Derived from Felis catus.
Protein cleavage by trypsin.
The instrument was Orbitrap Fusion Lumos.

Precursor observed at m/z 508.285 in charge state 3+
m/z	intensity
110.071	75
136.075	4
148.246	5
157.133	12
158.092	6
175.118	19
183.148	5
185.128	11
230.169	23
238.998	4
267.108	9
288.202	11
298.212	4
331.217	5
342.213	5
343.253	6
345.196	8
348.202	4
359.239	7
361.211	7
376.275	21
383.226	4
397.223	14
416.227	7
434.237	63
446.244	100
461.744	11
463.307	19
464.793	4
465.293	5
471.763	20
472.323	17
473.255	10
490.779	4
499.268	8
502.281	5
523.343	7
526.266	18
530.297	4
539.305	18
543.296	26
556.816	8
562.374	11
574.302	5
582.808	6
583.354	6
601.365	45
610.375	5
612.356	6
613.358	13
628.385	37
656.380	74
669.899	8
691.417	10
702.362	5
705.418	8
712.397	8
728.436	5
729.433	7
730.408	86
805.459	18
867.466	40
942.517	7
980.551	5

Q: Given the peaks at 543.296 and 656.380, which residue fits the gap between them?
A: Subtraction gives 113.084, which matches the residue mass of leucine or isoleucine (L/I) (113.084).

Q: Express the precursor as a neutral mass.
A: 1521.833 Da. Working: subtract the proton mass 1.00728 from the m/z, then multiply by 3.

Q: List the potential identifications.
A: {"[TMT6plex]-TDPLHEELLAR": "99%"}

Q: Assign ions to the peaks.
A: 175.118: y1, 359.239: y3, 472.323: y4, 601.365: y5, 730.408: y6, 867.466: y7, 434.237: y7²⁺, 980.551: y8, 490.779: y8²⁺, 539.305: y9²⁺, 331.217: b1, 446.244: b2, 543.296: b3, 656.380: b4, 397.223: b5²⁺, 461.744: b6²⁺, 526.266: b7²⁺, 582.808: b8²⁺, 158.092: y1-NH3, 342.213: y3-NH3, 583.354: y5-H2O, 712.397: y6-H2O, 530.297: y9-H2O²⁺, 628.385: a4, 502.281: precursor-H2O³⁺, 157.133: internal LA-CO, 185.128: internal LA, 267.108: internal HE, 298.212: internal LLA, 348.202: internal PLH, 110.071: H immonium, 230.169: intact tag

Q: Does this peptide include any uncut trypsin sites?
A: Count: 0.